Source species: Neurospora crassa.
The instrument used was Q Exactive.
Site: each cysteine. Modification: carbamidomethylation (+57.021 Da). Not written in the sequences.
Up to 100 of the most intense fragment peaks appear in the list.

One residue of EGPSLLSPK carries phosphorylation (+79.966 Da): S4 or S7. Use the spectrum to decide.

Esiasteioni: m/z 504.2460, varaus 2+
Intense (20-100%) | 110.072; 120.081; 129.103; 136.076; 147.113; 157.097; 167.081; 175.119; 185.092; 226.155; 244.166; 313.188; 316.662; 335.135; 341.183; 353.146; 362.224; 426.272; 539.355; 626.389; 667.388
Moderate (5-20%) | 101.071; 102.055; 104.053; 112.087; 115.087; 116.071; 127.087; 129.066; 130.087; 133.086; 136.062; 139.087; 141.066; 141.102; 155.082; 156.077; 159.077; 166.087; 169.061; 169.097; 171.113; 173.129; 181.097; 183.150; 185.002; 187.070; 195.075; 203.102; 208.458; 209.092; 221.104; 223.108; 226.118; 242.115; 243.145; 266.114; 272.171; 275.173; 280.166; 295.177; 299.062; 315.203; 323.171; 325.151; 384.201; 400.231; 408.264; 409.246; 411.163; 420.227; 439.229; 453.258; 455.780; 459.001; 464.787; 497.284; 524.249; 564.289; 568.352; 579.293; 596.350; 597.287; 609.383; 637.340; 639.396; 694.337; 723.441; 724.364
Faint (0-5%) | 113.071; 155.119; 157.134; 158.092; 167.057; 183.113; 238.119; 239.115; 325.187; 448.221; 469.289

With the modification on S7 there is a fit to y3 at 411.163, y4 at 524.249 and y5 at 637.340; with it on S4 there is not. EGPSLLS[Phospho]PK, modified at S7.

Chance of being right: 99%
Ion assignments:
y1: 147.11
y2: 244.17
y3: 411.16
y4: 524.25
y5: 637.34
y6: 724.36
b2: 187.07
y1-H2O: 129.10
y1-NH3: 130.09
y2-H2O: 226.16
y3-H3PO4: 313.19
y4-H3PO4: 426.27
y5-H3PO4: 539.36
y6-H3PO4: 626.39
y7-H3PO4: 723.44
y7-H3PO4++: 362.22
b2-H2O: 169.06
b3-H2O: 266.11
b4-H2O: 353.15
a1: 102.06
a2: 159.08
internal-GPS: 242.12